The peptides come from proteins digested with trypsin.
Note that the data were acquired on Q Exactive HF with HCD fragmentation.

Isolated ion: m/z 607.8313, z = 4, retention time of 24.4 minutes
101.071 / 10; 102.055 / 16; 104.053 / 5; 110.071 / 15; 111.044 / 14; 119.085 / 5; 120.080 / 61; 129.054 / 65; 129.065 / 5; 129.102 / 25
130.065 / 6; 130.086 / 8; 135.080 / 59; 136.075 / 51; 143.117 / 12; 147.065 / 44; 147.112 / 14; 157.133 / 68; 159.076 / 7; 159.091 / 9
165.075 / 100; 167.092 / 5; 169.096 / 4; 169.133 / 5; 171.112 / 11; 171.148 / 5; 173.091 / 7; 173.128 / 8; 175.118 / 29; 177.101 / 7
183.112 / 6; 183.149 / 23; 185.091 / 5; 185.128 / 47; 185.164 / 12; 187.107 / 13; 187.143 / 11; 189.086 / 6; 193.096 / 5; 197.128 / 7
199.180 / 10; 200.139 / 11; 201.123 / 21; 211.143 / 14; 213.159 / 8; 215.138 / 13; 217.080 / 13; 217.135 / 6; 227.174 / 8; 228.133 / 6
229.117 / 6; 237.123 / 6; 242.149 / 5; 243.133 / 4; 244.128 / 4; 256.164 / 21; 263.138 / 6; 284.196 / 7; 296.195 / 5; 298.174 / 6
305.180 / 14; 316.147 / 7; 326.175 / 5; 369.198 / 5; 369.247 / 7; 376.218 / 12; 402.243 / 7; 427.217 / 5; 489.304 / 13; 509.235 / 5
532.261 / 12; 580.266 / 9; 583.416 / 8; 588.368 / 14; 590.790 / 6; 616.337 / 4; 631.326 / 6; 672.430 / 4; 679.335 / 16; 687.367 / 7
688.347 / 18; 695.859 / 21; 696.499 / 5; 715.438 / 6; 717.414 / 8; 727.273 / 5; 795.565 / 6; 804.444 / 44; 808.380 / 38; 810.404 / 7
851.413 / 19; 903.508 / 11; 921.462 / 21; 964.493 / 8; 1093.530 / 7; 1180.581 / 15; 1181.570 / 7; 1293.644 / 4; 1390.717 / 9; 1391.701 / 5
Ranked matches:
1) AIALVNNLGATPLSELYGVYH[Carbamidomethyl]R (confidence 90%)
Chemical formula: C110H174N30O32 | Precursor error: +2.1 ppm | Intensity explained: 30% | Order not shown by the fragments: A1-I2, V5-L8, G9-T11
Annotated peaks: {"102.055": "imm(E)", "110.071": "imm(H)", "136.075": "imm(Y)", "157.133": "a2+", "175.118": "y1+", "185.128": "b2+", "242.149": "int LGA", "256.164": "b3+", "284.196": "int ALV", "298.174": "int PLS", "369.198": "y2+", "369.247": "b4+", "427.217": "int PLSE", "532.261": "y3+", "590.790": "y9++", "631.326": "y4+", "687.367": "y18+++", "688.347": "y5+", "695.859": "y11++", "810.404": "y14++", "851.413": "y6+", "964.493": "y7+", "1093.530": "y8+", "1180.581": "y9+", "1293.644": "y10+", "1390.717": "y11+"}